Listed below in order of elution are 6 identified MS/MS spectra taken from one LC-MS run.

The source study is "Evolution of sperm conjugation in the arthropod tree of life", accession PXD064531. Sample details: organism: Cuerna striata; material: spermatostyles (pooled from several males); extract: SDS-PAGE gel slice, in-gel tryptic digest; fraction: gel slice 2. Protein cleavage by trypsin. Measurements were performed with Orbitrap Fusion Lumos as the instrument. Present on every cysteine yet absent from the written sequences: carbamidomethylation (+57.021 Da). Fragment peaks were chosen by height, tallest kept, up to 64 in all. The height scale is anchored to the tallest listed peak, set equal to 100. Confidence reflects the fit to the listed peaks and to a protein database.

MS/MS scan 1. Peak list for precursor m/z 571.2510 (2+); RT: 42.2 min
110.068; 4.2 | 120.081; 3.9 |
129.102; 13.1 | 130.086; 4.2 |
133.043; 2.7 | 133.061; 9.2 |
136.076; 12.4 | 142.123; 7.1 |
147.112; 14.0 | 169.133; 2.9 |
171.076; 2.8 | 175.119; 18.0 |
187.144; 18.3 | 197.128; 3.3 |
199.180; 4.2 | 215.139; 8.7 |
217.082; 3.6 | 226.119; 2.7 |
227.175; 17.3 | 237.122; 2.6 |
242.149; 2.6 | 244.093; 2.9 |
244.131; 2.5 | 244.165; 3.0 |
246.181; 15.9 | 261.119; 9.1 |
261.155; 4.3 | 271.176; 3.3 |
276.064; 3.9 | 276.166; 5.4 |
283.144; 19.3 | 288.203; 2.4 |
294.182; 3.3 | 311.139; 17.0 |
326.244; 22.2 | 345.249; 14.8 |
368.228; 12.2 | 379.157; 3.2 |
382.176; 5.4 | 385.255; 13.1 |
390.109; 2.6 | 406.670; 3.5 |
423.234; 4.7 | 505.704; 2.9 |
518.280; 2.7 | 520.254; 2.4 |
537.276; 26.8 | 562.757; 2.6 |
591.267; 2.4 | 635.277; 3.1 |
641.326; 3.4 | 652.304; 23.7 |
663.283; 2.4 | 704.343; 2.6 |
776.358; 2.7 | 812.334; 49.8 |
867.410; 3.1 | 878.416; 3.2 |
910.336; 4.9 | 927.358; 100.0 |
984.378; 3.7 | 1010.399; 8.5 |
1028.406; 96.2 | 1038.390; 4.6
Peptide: ITDCDNFTR
How sure: 99%
Competing matches: none close
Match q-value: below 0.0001
Peak annotations: 175.119 y1, 276.166 y2, 423.234 y3, 537.276 y4, 652.304 y5, 812.334 y6, 406.670 y6(2+), 927.358 y7, 1028.406 y8, 215.139 b2, 520.254 y4-NH3, 635.277 y5-NH3, 910.336 y7-NH3, 1010.399 y8-H2O, 505.704 y8-H2O(2+), 197.128 b2-H2O, 187.144 a2, 217.082 int(TD), 276.064 int(DC), 390.109 int(CDN), 120.081 imm(F), 133.043 imm(C(cam))

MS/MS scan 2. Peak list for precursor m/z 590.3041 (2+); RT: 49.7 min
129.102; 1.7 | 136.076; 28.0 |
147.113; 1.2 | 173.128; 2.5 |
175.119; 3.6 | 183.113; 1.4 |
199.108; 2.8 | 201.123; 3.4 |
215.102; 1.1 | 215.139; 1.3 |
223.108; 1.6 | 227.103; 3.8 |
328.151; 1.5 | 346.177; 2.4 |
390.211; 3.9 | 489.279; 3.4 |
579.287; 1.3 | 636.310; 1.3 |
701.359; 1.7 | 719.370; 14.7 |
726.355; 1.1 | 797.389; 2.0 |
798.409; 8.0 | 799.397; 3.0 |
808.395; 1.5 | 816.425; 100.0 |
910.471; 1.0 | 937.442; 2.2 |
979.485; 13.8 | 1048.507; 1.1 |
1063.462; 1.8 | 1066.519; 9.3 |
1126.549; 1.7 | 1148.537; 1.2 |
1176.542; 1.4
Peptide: LSYPETVSQR
How sure: 99%
Competing matches: none close
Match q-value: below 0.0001
Peak annotations: 175.119 y1, 390.211 y3, 489.279 y4, 719.370 y6, 816.425 y7, 979.485 y8, 1066.519 y9, 201.123 b2, 701.359 y6-H2O, 798.409 y7-H2O, 799.397 y7-NH3, 1048.507 y9-H2O, 183.113 b2-H2O, 346.177 b3-H2O, 173.128 a2, 199.108 int(PE-CO), 227.103 int(PE), 328.151 int(PET), 136.076 imm(Y)
Probably co-isolated: VDATQESELAEEHGVR, 3+, precursor 590.62. Ions: 215.102 b2, 726.355 y6, 797.389 y7, 910.471 y8, 1126.549 y10

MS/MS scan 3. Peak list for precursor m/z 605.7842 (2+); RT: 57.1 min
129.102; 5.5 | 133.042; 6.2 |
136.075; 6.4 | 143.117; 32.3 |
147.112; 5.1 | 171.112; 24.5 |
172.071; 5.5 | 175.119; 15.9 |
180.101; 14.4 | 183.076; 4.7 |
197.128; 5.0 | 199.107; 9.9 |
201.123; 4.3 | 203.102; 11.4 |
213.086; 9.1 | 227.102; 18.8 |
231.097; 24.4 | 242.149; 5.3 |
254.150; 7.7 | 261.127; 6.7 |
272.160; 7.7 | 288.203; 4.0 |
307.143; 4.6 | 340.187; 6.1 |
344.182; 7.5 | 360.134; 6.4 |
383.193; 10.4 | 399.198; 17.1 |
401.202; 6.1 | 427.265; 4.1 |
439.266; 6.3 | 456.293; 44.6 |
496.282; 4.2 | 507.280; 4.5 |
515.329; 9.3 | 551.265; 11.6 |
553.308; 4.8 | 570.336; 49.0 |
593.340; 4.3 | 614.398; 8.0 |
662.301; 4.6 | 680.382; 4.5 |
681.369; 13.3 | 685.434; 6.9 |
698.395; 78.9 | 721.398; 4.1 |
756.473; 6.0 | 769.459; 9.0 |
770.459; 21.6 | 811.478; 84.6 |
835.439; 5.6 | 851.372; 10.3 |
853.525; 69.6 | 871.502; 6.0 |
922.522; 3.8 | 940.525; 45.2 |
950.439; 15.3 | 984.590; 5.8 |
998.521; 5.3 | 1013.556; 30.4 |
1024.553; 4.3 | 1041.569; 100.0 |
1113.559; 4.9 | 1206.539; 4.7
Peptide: IM[Oxidation]VGDQPFCK
How sure: 90%
Competing matches: none close
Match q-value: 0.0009
Peak annotations: 147.112 y1, 307.143 y2, 551.265 y4, 851.372 y7, 950.439 y8, 261.127 b2, 129.102 y1-H2O, 662.301 y5-NH3, 197.128 b2-CH4SO, 133.042 imm(C(cam))
Probably co-isolated: AVTELQNPALR, 2+, precursor 606.34. Ions: 171.112 b2, 175.119 y1, 272.160 b3, 288.203 y2, 401.202 b4, 456.293 y4, 570.336 y5, 698.395 y6, 811.478 y7, 940.525 y8, 1041.569 y9

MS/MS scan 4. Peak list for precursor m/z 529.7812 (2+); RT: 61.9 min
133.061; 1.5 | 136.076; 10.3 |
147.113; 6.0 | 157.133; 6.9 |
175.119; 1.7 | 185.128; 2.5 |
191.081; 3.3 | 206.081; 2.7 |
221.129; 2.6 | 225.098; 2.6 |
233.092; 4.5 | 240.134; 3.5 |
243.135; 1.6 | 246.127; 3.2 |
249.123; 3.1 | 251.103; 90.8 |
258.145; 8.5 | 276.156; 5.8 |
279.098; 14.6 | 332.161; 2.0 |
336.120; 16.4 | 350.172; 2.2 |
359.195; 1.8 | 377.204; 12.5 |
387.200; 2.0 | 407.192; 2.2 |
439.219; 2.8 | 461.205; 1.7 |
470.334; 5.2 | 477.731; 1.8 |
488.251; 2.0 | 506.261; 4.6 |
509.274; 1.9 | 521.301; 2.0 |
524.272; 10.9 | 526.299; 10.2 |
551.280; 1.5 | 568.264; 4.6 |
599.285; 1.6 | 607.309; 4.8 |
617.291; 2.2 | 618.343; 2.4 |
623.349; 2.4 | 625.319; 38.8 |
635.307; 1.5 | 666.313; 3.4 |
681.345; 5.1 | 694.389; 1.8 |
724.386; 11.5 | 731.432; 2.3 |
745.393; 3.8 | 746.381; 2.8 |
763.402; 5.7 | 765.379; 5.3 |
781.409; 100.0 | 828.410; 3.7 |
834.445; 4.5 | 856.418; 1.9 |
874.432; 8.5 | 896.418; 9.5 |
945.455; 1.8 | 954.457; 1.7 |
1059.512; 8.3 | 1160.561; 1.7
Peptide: AIECDPLLK
How sure: 90%
Competing matches: none close
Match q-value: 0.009
Peak annotations: 147.113 y1, 470.334 y4, 745.393 y6, 874.432 y7, 185.128 b2, 856.418 y7-H2O, 157.133 a2
Probably co-isolated: DYGVTFTEK, 2+, precursor 530.25. Ions: 276.156 y2, 279.098 b2, 336.120 b3, 377.204 y3, 524.272 y4, 625.319 y5, 724.386 y6, 781.409 y7

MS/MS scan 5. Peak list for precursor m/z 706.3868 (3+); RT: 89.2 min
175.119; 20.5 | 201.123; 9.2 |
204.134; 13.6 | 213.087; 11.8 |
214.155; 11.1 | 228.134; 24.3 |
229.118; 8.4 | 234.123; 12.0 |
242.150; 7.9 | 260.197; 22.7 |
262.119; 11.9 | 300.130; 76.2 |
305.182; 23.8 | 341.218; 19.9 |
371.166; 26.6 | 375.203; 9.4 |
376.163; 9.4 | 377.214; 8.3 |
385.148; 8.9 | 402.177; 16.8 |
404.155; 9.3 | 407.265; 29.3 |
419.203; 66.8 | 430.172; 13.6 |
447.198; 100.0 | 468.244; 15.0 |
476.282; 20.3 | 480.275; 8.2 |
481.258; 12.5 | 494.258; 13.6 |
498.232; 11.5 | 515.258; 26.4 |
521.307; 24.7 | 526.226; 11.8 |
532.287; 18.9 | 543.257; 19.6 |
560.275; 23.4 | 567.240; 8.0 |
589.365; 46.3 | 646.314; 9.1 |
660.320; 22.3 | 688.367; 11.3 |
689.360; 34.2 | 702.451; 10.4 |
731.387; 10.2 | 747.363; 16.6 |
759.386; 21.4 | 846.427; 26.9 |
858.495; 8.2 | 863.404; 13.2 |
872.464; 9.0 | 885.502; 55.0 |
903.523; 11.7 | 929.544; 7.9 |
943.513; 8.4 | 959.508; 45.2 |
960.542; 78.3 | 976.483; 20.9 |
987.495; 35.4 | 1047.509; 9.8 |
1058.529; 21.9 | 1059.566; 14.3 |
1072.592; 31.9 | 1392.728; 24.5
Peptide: KTESVDVLDAVGSNIIVTTR
How sure: 99%
Competing matches: none close
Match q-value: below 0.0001
Peak annotations: 175.119 y1, 377.214 y3, 476.282 y4, 589.365 y5, 702.451 y6, 903.523 y8, 960.542 y9, 660.320 b6, 759.386 b7, 872.464 b8, 987.495 b9, 494.258 b9(2+), 1058.529 b10, 885.502 y8-H2O, 943.513 y9-NH3, 521.307 y10-H2O(2+), 731.387 a7, 228.134 int(AVG), 341.218 int(NII)

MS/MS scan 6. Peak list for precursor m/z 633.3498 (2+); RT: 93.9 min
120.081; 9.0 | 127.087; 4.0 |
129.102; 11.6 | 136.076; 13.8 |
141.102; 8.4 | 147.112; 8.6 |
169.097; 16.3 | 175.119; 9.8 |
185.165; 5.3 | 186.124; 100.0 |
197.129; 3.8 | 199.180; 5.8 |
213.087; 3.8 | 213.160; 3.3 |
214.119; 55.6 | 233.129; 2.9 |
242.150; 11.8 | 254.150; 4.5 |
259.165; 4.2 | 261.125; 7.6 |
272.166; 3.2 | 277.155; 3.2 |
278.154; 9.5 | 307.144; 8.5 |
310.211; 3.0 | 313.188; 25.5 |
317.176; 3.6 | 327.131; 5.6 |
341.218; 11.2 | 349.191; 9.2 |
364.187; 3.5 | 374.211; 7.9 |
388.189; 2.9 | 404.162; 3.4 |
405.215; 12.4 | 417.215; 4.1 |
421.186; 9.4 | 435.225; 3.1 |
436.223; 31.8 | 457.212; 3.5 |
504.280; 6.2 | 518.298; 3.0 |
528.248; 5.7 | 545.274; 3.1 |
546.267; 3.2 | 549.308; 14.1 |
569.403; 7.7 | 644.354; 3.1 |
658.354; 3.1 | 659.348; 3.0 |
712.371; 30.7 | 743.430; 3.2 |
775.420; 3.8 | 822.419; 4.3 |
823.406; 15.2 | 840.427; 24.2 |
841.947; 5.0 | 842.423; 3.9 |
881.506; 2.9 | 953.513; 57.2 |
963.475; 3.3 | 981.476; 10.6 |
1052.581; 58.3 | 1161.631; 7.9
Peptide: NVVLQYLSAMK
How sure: 99%
Competing matches: none close
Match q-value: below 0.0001
Peak annotations: 147.112 y1, 278.154 y2, 349.191 y3, 436.223 y4, 549.308 y5, 712.371 y6, 840.427 y7, 953.513 y8, 1052.581 y9, 214.119 b2, 313.188 b3, 129.102 y1-H2O, 261.125 y2-NH3, 822.419 y7-H2O, 823.406 y7-NH3, 186.124 a2, 185.165 int(VL-CO), 213.160 int(VL), 242.150 int(LQ), 277.155 int(YL), 341.218 int(VLQ), 364.187 int(YLS), 405.215 int(LQY), 435.225 int(YLSA), 504.280 int(VLQY), 518.298 int(LQYL), 136.076 imm(Y)